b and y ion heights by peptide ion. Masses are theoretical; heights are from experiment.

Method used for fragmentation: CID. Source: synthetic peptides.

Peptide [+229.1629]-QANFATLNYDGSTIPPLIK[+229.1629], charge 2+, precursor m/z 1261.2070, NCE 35
376.28 6 y1
429.27 1 b2
489.36 6 y2
543.31 5 b3
602.44 5 y3
690.38 6 b4
699.50 9 y4
761.41 8 b5
773.94 1 y12^2+
796.55 100 y5
862.46 8 b6
909.63 5 y6
975.55 9 b7
990.06 1 y16^2+
1010.68 3 y7
1089.59 10 b8
1097.71 2 y8
1154.73 21 y9
1269.76 2 y10
1367.68 28 b10
1424.70 2 b11
1432.82 3 y11
1511.73 4 b12
1546.87 5 y12
1612.78 8 b13
1659.95 2 y13
1725.86 33 b14
1761.00 2 y14
1832.04 2 y15

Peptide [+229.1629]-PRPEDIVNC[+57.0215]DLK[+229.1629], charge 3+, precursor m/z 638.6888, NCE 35
242.17 1 b2^2+
327.22 1 b1
355.21 8 b4^2+
376.28 56 y1
382.71 5 y4^2+
412.73 100 b5^2+
439.73 8 y5^2+
469.27 25 b6^2+
483.32 3 b2
489.36 71 y2
518.80 46 b7^2+
545.81 2 y7^2+
575.82 59 b8^2+
603.32 5 y8^2+
604.39 41 y3
655.84 17 b9^2+
667.84 4 y9^2+
709.42 3 b4
713.35 67 b10^2+
716.37 3 y10^2+
764.42 27 y4
769.90 11 b11^2+
824.45 9 b5
878.46 66 y5
937.53 12 b6
977.53 5 y6
1036.60 18 b7
1090.61 11 y7
1150.64 8 b8
1205.64 2 y8
1425.70 1 b10

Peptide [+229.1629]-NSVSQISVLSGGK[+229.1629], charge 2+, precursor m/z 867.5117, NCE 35
344.21 10 b1
376.28 22 y1
431.25 20 b2
433.30 9 y2
490.32 26 y3
530.31 26 b3
559.34 5 y9^2+
577.35 53 y4
602.86 1 y10^2+
617.35 14 b4
652.39 1 y11^2+
690.43 53 y5
745.40 41 b5
789.50 27 y6
858.49 100 b6
876.54 53 y7
945.52 23 b7
989.62 22 y8
1044.59 20 b8
1117.68 12 y9
1157.67 35 b9
1204.71 47 y10
1244.70 16 b10
1301.73 6 b11
1303.78 12 y11
1358.75 9 b12
1390.81 16 y12

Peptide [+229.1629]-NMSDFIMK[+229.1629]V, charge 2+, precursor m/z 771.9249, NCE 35
344.21 15 b1
475.34 28 y2
491.29 9 y6^2+
562.29 13 b3
600.32 2 y8^2+
606.38 32 y3
677.31 91 b4
713.39 100 b8^2+
719.47 15 y4
824.38 18 b5
866.54 74 y5
937.47 22 b6
981.56 11 y6
1068.60 35 y7
1199.64 12 y8

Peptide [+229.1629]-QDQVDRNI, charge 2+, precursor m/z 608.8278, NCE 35
246.14 1 y2
358.23 11 b1
402.25 66 y3
473.26 100 b2
486.26 47 b6^2+
517.27 5 y4
543.28 59 b7^2+
601.31 35 b3
616.34 3 y5
700.38 15 b4
744.40 68 y6
815.41 85 b5
859.43 13 y7
971.51 2 b6

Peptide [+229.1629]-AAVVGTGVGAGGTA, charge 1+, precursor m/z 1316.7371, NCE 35
372.24 8 b2
433.20 1 y6
471.31 50 b3
532.27 1 y7
570.38 57 b4
589.29 2 y8
627.40 28 b5
690.34 1 y9
728.45 42 b6
747.36 6 y10
785.47 61 b7
846.43 8 y11
884.54 100 b8
941.56 59 b9
945.50 2 y12
1012.60 74 b10
1016.54 2 y13
1069.62 34 b11
1126.64 30 b12
1227.69 62 b13

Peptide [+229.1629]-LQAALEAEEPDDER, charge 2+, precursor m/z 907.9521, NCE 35
304.16 71 y2
343.25 21 b1
419.19 26 y3
445.18 2 y7^2+
471.31 29 b2
534.22 3 y4
542.35 27 b3
613.39 48 b4
631.27 75 y5
672.80 3 y12^2+
726.47 41 b5
736.83 2 y13^2+
760.31 43 y6
855.51 73 b6
889.35 19 y7
926.55 31 b7
960.39 43 y8
1055.59 63 b8
1089.43 23 y9
1184.64 100 b9
1202.52 24 y10
1273.55 21 y11
1281.69 1 b10
1344.59 20 y12
1396.72 28 b11
1472.65 15 y13
1511.74 76 b12
1640.79 9 b13

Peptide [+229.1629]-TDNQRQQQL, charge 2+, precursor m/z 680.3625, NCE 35
260.16 2 y2
331.22 9 b1
336.69 1 y5^2+
422.73 12 b5^2+
446.24 96 b2
486.76 5 b6^2+
515.26 3 y8^2+
516.28 3 y4
550.79 29 b7^2+
560.29 20 b3
614.82 80 b8^2+
672.38 40 y5
688.35 10 b4
800.44 5 y6
844.45 8 b5
914.48 100 y7
972.51 3 b6
1029.51 13 y8
1100.56 5 b7

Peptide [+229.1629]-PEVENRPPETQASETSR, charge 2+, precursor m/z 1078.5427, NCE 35
363.20 10 y3
456.27 23 b2
492.24 2 y4
555.33 10 b3
579.27 4 y5
601.79 1 y11^2+
639.34 3 b9^2+
650.31 4 y6
684.38 46 b4
689.86 1 b10^2+
736.86 27 y13^2+
753.89 5 b11^2+
778.37 5 y7
789.41 3 b12^2+
798.42 15 b5
801.38 2 y14^2+
832.93 7 b13^2+
850.91 69 y15^2+
879.42 50 y8
897.45 19 b14^2+
915.43 2 y16^2+
947.97 6 b15^2+
954.52 49 b6
991.49 39 b16^2+
1008.46 6 y9
1051.57 9 b7
1105.51 4 y10
1202.56 100 y11
1277.67 43 b9
1358.67 3 y12
1378.72 2 b10
1472.71 26 y13
1506.78 5 b11
1577.81 6 b12
1601.75 1 y14
1664.84 3 b13
1700.82 6 y15
1793.89 21 b14
1894.93 3 b15
1981.97 11 b16